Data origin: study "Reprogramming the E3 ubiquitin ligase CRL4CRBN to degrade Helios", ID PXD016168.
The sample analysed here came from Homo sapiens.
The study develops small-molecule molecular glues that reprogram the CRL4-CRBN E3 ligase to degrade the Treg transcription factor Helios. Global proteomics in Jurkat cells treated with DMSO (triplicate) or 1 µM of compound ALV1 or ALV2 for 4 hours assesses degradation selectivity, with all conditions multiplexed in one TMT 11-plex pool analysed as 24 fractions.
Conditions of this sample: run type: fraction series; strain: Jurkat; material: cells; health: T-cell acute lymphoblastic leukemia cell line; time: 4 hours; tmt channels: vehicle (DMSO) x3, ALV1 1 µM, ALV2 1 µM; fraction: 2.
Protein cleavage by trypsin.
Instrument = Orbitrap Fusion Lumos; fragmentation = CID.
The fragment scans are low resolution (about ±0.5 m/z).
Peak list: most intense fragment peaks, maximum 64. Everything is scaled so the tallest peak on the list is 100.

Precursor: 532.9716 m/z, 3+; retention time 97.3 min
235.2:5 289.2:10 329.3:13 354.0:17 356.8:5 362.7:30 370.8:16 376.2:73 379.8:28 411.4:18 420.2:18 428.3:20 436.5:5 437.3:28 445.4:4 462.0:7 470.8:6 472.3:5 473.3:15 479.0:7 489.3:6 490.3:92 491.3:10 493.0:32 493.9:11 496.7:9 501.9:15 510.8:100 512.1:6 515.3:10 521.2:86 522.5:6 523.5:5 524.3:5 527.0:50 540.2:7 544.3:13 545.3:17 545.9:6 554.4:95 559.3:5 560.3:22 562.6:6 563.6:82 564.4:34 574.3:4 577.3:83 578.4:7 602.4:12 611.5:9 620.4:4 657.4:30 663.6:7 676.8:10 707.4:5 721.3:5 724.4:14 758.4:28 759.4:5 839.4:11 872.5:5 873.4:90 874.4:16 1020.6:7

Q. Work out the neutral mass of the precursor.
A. It is 1595.893 Da, since (m/z − 1.00728) × 3 gives that value.

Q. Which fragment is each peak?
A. 289.2 y3++, 329.3 b4++, 362.7 y4++, 370.8 b5-H2O++, 376.2 y1, 379.8 b5++, 411.4 y5-H2O++, 420.2 y5++, 428.3 b6-H2O++, 437.3 b6++, 470.8 y6++, 472.3 y2-H2O, 473.3 y2-NH3, 490.3 y2, 491.3 y2 iso1, 501.9 b7-H2O++, 510.8 b7++, 544.3 b3, 545.3 b8-H2O++, 554.4 b8++, 559.3 y3-H2O, 560.3 y3-NH3, 577.3 y3, 578.4 y3 iso1, 602.4 b9-H2O++, 611.5 b9++, 657.4 b4, 707.4 y4-NH3, 724.4 y4, 758.4 b5, 759.4 b5 iso1, 839.4 y5, 873.4 b6, 874.4 b6 iso1, 1020.6 b7

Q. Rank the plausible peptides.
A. (tmt)-TVNLTDFSNK(tmt)
Posterior probability: 99%

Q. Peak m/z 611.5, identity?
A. m/z 611.5 represents b9++, namely the first 9 residues (TVNLTDFSN), charge 2+.

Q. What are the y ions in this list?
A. y1, y2, y3, y4, y5 and y6.

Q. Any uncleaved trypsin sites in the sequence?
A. No site was missed.

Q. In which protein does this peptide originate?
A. Protein THEMIS (THEMIS, Q8N1K5), residues 199 to 208.